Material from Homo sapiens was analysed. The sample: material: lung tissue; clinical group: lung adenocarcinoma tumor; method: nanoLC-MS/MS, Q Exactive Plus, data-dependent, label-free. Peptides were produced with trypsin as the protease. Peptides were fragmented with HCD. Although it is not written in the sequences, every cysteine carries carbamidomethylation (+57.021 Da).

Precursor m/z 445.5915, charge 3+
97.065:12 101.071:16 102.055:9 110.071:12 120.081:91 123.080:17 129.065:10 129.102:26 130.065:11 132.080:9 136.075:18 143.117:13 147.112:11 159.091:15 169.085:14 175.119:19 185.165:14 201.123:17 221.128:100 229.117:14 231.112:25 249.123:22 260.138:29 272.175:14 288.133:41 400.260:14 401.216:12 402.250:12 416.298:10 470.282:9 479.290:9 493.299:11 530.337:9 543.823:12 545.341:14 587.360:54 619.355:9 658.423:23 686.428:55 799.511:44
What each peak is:
- immonium F, 120.08
- immonium W, 159.09
- y1, 175.12
- a2, 221.13
- b2-H2O, 231.11
- b2, 249.12
- internal-TW-CO, 260.14
- internal-TW, 288.13
- y7++, 400.26
- internal-TWL, 401.22
- y8++, 493.30
- y4, 530.34
- y9++, 543.82
- y5, 587.36
- y6, 686.43
- y7, 799.51
Proposed sequence: TFTWLVGKINR, 99%
Formula: C63H99N17O15
Calculated mass: 1333.7507 Da
Share of listed intensity explained: 63%
Bonds covered: 7 of 10
Precursor neutral mass: 1333.753 Da
Order taken from the database: T1-F2, K8-N10